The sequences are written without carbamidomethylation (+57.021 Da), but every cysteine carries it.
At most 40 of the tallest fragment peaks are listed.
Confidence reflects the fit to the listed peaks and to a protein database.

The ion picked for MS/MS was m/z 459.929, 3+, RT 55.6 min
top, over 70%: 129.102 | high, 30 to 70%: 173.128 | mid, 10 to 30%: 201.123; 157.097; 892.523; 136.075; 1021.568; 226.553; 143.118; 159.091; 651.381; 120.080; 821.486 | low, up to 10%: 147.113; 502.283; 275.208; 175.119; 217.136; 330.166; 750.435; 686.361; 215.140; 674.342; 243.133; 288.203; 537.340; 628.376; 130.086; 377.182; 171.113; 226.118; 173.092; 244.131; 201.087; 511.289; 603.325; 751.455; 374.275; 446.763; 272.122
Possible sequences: {"GVSLEAAVNYVKK": "99%"}
Modified residues: none; Formula: C62H104N16O19; Monoisotopic mass: 1376.7664 Da; Bonds covered: 10 of 12; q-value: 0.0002; Protein match: Transcriptional regulator/sugar kinase (Ferpe_0501, H9UAU6); Observed mass: 1376.765 Da; Order not fixed by the main ion series: G1-V2, A7-V8
Fragment assignments: 129.102 [a2]; 173.128 [internal SL-CO]; 201.123 [internal SL]; 157.097 [b2]; 892.523 [y8]; 136.075 [immonium Y]; 1021.568 [y9]; 143.118 [internal AV-CO]; 651.381 [y5]; 821.486 [y7]; 147.113 [y1]; 502.283 [y9-H2O 2+]; 275.208 [y2]; 330.166 [internal SLE]; 215.140 [internal LE-CO]; 243.133 [internal LE]; 537.340 [y4]; 130.086 [y1-NH3]; 377.182 [internal VNY]; 171.113 [internal AV]; 226.118 [b3-H2O]; 173.092 [internal EA-CO]; 244.131 [b3]; 201.087 [internal EA]; 511.289 [y9 2+]; 374.275 [y3]; 446.763 [y8 2+]; 272.122 [internal EAA]

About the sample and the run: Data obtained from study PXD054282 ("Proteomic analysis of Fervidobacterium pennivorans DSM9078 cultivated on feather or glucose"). Species sampled: Fervidobacterium pennivorans DSM 9078. Recorded for this sample: strain: DSM 9078; genome: CP003260. The proteins underwent trypsin digestion. MS instrument: Orbitrap Exploris 480.